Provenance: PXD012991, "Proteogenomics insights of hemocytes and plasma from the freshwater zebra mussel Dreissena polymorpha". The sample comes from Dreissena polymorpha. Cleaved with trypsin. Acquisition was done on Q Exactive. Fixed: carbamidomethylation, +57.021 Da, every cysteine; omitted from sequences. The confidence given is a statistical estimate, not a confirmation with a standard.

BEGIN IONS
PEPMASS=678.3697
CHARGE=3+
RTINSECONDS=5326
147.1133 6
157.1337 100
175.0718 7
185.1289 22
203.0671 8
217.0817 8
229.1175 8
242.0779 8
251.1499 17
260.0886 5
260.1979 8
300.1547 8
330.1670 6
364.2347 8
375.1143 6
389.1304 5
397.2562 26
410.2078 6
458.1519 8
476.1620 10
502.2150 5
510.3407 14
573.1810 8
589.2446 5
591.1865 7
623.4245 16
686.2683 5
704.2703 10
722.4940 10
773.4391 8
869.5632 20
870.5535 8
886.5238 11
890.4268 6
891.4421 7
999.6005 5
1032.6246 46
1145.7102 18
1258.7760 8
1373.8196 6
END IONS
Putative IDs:
1) AIDSGDTDLIYFVLLHLK	0.99
Elemental formula: C95H149N21O28
Monoisotopic mass: 2032.0881 Da
Matched intensity: 78%
Bonds covered: 12 of 17
Species: Dreissena polymorpha
Precursor neutral mass: 2032.087 Da
Order taken from the database: A1-I2, S4-T7, D8-L9
Peak assignments: y1 (147.11) | a2 (157.13) | int. DS-CO (175.07) | b2 (185.13) | int. DS (203.07) | int. DT (217.08) | int. ID (229.12) | int. DSG-H2O (242.08) | int. LH (251.15) | int. DSG (260.09) | y2 (260.20) | b3 (300.15) | int. TDL (330.17) | int. LLH (364.23) | int. DSGD (375.11) | int. GDTD (389.13) | y3 (397.26) | int. YFV (410.21) | y4 (510.34) | y5 (623.42) | y6 (722.49) | y7 (869.56) | y8 (1032.62) | y9 (1145.71) | y11 (1373.82)